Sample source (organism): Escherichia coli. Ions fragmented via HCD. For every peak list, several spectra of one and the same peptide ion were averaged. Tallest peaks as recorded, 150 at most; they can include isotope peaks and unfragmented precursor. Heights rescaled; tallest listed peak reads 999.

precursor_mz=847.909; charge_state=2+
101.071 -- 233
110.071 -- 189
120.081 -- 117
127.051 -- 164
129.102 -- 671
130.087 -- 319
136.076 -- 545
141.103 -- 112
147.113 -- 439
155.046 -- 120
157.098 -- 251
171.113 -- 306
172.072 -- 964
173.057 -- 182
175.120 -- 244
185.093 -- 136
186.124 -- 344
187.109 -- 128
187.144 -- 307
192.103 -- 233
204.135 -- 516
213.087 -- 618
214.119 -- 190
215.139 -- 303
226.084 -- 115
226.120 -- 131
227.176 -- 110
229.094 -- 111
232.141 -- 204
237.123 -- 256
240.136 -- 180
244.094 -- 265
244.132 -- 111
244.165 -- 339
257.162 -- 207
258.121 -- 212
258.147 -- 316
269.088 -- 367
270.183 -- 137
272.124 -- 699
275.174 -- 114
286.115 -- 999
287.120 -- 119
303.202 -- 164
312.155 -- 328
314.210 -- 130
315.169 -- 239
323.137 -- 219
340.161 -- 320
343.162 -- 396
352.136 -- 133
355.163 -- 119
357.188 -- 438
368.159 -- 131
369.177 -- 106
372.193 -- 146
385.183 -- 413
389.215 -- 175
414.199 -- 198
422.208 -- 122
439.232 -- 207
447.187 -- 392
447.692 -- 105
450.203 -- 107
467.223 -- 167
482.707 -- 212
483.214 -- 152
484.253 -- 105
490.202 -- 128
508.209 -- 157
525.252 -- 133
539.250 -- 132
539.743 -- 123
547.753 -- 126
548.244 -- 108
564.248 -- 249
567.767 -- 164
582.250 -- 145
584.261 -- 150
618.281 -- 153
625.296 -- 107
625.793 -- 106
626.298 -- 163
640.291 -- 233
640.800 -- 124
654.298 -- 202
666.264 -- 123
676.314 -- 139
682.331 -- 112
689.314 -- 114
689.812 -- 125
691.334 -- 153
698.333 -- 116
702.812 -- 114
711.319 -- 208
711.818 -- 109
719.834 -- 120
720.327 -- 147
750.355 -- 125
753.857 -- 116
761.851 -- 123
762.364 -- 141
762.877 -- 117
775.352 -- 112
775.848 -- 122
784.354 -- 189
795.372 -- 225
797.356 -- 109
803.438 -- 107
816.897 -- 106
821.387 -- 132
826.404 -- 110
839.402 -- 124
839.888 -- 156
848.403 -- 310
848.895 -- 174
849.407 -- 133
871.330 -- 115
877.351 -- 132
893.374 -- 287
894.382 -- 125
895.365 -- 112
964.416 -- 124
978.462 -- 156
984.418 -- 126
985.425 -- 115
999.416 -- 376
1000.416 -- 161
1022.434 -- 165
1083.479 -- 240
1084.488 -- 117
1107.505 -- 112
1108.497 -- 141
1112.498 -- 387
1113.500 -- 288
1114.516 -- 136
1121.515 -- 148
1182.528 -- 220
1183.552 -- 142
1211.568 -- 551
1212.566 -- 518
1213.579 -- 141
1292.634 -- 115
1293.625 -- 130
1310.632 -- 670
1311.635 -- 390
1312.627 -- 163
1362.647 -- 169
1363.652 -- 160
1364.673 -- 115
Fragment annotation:
ion	m/z
b3	286.115
b2	172.072
y1-H2O	129.102
y12	1310.632
y11	1211.568
y11+i	1212.566
y2	204.135
y1	147.113
a4	357.188
b4	385.183
y12+i	1311.635
y10	1112.498
y9	999.416
b3-NH3	269.088
y2-H2O	186.124
y1-NH3	130.087
y10+i	1113.500
y3-H2O	315.169
immonium Q	101.071
a3	258.121
b13	1362.647
b5-NH3	467.223
y12+2i	1312.627
y9+i	1000.416
b13+i	1363.652
y11+2i	1213.579
internal VLG	270.183
y10+2i	1114.516
b4-NH3	368.159
y12-H2O+i	1293.625
y2-NH3	187.109
y10-H2O^2	547.753
parent-NH3^2	839.402
b2-NH3	155.046
b3+i	287.120
y14-NH3^2	753.857
b13+2i	1364.673
y12-H2O	1292.634
y10-NH3^2	548.244
b5	484.253
First choice: GNNVVVLGTQWGDEGK and a sodium ion in place of a proton (+21.982 Da), position not fixed by the fragments (very strong)
Organism: Escherichia coli